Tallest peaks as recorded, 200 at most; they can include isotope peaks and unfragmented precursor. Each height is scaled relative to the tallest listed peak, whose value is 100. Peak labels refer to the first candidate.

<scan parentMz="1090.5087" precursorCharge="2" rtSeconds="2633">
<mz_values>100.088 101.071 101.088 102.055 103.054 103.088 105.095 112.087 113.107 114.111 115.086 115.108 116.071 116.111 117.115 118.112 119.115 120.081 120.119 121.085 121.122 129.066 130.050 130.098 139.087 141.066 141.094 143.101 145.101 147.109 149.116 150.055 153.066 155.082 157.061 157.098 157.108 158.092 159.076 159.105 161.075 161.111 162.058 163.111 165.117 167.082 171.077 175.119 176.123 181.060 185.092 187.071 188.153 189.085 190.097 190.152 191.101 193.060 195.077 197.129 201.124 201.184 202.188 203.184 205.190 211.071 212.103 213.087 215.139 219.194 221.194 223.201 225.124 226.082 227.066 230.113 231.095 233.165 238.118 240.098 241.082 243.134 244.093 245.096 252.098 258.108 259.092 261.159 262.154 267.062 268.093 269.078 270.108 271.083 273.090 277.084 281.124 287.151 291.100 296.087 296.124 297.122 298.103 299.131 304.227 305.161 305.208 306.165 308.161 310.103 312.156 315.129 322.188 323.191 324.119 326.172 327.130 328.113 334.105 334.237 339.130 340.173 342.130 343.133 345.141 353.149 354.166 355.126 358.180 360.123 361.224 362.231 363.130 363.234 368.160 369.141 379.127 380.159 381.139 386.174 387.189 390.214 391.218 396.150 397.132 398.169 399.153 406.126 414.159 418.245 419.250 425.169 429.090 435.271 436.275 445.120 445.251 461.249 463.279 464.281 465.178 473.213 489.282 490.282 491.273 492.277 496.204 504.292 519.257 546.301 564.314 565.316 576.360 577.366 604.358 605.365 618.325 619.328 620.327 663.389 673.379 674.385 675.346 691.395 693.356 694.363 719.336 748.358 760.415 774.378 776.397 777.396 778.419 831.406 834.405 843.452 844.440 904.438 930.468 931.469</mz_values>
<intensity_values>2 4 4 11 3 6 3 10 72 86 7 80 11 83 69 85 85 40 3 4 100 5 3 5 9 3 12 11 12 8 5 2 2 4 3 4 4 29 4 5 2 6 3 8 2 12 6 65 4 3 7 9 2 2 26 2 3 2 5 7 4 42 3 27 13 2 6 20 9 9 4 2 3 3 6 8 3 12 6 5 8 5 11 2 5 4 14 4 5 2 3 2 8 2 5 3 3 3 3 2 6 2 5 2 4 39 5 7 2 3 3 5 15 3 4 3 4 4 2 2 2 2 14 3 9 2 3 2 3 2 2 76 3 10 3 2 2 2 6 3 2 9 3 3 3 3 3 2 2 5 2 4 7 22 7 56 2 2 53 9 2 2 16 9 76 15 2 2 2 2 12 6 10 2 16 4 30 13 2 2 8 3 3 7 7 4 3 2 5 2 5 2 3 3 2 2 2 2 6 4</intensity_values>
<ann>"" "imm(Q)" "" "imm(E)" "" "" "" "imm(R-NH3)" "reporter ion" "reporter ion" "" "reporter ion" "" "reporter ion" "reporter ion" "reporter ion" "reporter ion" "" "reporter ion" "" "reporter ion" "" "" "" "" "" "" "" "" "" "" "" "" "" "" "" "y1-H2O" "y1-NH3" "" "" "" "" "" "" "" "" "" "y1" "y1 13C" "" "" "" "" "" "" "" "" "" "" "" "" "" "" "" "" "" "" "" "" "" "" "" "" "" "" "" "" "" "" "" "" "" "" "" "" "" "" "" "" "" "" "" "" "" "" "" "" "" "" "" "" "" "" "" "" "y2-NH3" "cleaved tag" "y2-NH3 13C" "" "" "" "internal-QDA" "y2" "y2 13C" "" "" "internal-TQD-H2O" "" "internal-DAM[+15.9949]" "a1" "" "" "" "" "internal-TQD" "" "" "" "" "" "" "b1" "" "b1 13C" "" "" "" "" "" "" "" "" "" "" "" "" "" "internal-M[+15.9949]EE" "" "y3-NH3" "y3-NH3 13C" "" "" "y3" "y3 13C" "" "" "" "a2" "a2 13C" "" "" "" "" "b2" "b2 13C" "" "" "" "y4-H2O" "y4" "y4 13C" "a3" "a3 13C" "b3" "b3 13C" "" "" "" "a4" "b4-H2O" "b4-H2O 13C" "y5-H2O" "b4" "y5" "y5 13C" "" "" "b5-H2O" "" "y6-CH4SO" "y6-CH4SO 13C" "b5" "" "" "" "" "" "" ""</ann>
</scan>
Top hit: [+304.2054]-GEISSTQDAM[+15.9949]M[+15.9949]EEIFR
Confidence: 99%
Mods: an iTRAQ 8-plex tag on the N-terminus, oxidation on M10 and oxidation on M11; Elemental formula: C83[13C]7H146N23[15N]O34S2; Share of listed intensity explained: 59%; Backbone bonds with an ion: 10 of 15; Protein: Bleomycin hydrolase (Blmh, P70645); Position in protein: 203-218; Measured neutral mass: 2179.003 Da

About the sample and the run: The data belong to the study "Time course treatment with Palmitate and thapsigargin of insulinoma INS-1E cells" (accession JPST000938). The sample derives from Rattus rattus. Recorded for this sample: material: INS-1E insulinoma cells; strain: INS-1E. Enzymatic digestion was performed using trypsin. Note that the data were acquired on LTQ Orbitrap Velos with HCD fragmentation.